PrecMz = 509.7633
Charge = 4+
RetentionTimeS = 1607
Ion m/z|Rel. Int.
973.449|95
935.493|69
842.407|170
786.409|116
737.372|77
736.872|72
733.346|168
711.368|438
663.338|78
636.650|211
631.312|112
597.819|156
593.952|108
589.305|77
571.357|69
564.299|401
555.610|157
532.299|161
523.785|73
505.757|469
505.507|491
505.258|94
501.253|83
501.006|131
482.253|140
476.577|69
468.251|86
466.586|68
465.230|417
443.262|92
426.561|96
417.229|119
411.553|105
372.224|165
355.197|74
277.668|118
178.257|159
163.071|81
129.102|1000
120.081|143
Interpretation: KKDAKSNYKMMFVKSSGS - near certain
Formula: C88H146N24O27S2 | Theoretical neutral mass: 2035.0231 Da | Precursor mass error: +0.5 ppm | Explained intensity: 85% | Cleavages seen: 12 of 17 | From protein: Small acidic protein (SMAP, O00193) | Species: Homo sapiens | Stretches of unproven order: S6-Y8, K14-S16, G17-S18
Fragment assignments:
163.071	y2
465.230	y5
564.299	y6
711.368	y7
842.407	y8
973.449	y9
733.346	y13^2
555.610	y15^3
593.952	y16^3
636.650	y17^3
129.102	b2^2
372.224	b3
443.262	b4
571.357	b5
935.493	b8
468.251	b8^2
532.299	b9^2
355.197	b9^3
597.819	b10^2
663.338	b11^2
736.872	b12^2
786.409	b13^2
277.668	b5-NH3^2
523.785	b9-NH3^2
589.305	b10-NH3^2
505.258	p-H2O^4
505.507	p-NH3^4
120.081	F immonium
505.757	p-NH3^4 isotope
737.372	b12^2 isotope

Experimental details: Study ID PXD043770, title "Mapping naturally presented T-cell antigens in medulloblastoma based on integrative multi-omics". Species: Homo sapiens. Sample details: material: brain tumor tissue; clinical group: medulloblastoma; extract: HLA class II immunoprecipitation (Tü39 and L243). Digestion: none; peptides measured without protease treatment. The instrument in this experiment was Orbitrap Fusion Lumos; ions were fragmented by HCD.